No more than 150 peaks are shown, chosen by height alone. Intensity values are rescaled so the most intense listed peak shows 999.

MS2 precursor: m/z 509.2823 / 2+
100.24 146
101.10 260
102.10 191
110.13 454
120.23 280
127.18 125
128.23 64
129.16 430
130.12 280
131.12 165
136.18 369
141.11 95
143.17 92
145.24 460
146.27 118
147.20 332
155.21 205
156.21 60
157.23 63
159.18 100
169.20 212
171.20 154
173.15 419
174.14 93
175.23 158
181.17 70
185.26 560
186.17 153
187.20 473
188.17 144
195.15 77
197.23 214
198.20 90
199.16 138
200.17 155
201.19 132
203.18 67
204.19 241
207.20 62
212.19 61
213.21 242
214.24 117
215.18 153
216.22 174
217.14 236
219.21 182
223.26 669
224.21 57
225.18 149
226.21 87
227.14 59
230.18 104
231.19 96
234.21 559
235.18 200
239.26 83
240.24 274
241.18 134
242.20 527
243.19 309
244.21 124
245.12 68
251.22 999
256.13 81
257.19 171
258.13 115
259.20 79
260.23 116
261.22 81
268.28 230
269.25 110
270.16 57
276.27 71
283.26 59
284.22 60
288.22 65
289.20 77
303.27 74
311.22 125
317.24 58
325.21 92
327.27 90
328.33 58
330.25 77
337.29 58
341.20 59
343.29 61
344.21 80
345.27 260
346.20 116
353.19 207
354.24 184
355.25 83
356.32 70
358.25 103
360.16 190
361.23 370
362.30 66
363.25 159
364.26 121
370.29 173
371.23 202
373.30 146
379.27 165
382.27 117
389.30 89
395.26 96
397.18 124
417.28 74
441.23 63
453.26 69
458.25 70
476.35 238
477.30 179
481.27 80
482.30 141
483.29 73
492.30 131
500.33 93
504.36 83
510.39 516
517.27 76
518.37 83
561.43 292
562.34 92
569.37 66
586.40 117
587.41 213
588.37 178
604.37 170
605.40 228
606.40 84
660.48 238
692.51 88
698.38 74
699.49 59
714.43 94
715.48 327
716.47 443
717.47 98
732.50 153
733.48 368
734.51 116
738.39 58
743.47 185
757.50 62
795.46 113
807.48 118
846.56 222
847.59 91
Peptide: ATIQQLESK (high, 99%)
Calculated monoisotopic mass: 1016.5502 Da
Share of listed intensity explained: 14%
Backbone bonds with an ion: 7 of 8
From protein: Myosin heavy chain, non-muscle isoform X1 (412092, A0A7M7GY82)
Location: 1827-1835
Organism: Apis mellifera
Order not shown by the fragments: A1-T2
Peak assignments: y2 = 234.21; a2 = 145.24; y1-18 = 129.16; b2 = 173.15; y1 = 147.20; y4 = 476.35; b3-18 = 268.28; b2-18 = 155.21; y5 = 604.37; y3 = 363.25; y6 = 732.50; prec-18^2 = 500.33; y4-18 = 458.25

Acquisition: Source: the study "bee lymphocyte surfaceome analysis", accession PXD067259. Sample: Apis mellifera. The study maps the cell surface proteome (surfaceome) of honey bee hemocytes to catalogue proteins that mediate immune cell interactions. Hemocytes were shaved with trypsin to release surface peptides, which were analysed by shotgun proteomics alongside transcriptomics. Conditions of this sample: material: hemocytes; extract: cell-surface tryptic shaving peptides. Peptides were generated by digestion with trypsin. Fragmentation by HCD; spectra measured on Orbitrap Exploris 240. Expect fragment mass errors of up to 0.5 m/z.